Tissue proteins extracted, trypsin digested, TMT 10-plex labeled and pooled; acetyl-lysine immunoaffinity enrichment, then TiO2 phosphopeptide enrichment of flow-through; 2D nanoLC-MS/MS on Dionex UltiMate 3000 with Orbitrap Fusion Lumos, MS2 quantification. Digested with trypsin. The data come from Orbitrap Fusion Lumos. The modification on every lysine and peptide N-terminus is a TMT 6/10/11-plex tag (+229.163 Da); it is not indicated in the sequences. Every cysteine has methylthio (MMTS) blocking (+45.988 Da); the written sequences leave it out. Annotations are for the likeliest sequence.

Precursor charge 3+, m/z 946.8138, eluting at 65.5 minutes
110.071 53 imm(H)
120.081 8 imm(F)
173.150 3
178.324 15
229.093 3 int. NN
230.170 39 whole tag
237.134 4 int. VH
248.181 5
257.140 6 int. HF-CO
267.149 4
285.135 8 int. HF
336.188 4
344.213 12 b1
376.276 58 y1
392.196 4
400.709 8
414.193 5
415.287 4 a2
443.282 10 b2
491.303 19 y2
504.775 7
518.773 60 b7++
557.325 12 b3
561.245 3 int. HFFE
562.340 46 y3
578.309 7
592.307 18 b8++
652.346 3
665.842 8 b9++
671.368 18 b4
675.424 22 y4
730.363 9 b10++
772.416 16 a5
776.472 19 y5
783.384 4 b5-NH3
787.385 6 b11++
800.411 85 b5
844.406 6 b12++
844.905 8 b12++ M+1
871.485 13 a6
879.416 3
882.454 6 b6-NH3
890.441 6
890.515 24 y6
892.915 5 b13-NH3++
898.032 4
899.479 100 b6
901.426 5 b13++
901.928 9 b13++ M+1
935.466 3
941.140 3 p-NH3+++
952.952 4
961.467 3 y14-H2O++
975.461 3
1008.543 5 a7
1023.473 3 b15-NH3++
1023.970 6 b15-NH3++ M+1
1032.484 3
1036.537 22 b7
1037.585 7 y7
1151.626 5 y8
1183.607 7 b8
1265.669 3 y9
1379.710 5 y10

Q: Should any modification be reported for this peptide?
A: Yes, this peptide has deamidation on N19.

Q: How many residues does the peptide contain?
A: The peptide has 20 residues.

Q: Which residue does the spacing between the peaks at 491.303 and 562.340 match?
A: Taking the difference yields 71.037, in agreement with alanine (A), residue mass 71.037.

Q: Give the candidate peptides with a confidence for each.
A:
* NVNNEVHFFENNNFNTIAN[Deamidated]K - 0.99

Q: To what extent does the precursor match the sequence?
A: The theoretical value, m/z 946.8119, yields a relative error of +2.0 ppm.

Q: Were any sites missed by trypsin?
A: No site was missed.

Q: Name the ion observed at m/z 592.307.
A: Peak m/z 592.307 -> b8++: the first 8 residues (NVNNEVHF), charge 2+.

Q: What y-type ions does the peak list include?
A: y1, y2, y3, y4, y5, y6, y7, y8, y9 and y10.